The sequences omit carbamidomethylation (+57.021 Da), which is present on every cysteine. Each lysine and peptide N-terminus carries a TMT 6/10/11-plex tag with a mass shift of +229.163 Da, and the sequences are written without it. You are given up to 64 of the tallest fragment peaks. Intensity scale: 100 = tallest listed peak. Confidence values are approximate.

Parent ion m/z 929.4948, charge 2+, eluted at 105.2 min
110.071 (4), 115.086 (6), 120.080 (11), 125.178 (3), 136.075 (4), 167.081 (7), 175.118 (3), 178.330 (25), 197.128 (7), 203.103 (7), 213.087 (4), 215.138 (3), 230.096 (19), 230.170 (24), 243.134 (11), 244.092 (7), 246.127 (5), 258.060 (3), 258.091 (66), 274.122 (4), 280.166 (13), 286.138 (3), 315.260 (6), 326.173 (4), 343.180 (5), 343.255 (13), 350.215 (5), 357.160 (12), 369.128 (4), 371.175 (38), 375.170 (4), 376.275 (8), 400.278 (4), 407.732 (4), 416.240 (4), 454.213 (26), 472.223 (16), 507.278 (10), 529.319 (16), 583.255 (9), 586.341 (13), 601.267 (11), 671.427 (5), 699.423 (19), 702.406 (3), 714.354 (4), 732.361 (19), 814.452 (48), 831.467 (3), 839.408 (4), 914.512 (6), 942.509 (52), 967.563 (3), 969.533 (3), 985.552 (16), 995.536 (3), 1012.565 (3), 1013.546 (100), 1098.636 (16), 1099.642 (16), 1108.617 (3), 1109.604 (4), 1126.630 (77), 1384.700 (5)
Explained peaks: y6 732.361; b1 343.255; b2 400.278; b3 529.319; b4 586.341; b5 699.423; b6 814.452; b7 942.509; b8 1013.546; b9 1126.630; y2-H2O 243.134; y6-H2O 714.354; b8-H2O 995.536; b9-H2O 1108.617; b9-NH3 1109.604; a1 315.260; a5 671.427; a7 914.512; a8 985.552; a9 1098.636; int(LT-H2O) 197.128; int(LT) 215.138; int(PC-CO) 230.096; int(DQ) 244.092; int(CL-CO) 246.127; int(PC) 258.091; int(CL) 274.122; int(GLD) 286.138; int(CLT-H2O) 357.160; int(LPC) 371.175; int(CLT) 375.170; int(PCLT) 472.223; int(PCLTE) 601.267; cleaved tag 230.170; a9 13C 1099.642
Suggested sequence: IGEGLDQALPCLTEL - 0.99
PTMs: only the fixed ones | Molecular formula: C78[13C]4H137N18[15N]O27S | Calculated mass: 1856.9757 Da | Share of listed intensity explained: 78% | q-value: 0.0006 | Protein: U2 small nuclear ribonucleoprotein A' (SNRPA1, P09661) | Protein positions: 79-93 | Species: Homo sapiens | Precursor neutral mass: 1856.975 Da | Cleavage: one end was not made by the enzyme

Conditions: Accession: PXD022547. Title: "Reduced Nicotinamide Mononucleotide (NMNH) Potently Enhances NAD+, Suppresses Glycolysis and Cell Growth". The sample analysed here came from Homo sapiens. Conditions of this sample: material: cultured cells. The sample was digested using trypsin. Instrument: Orbitrap Fusion Lumos; fragmentation: HCD.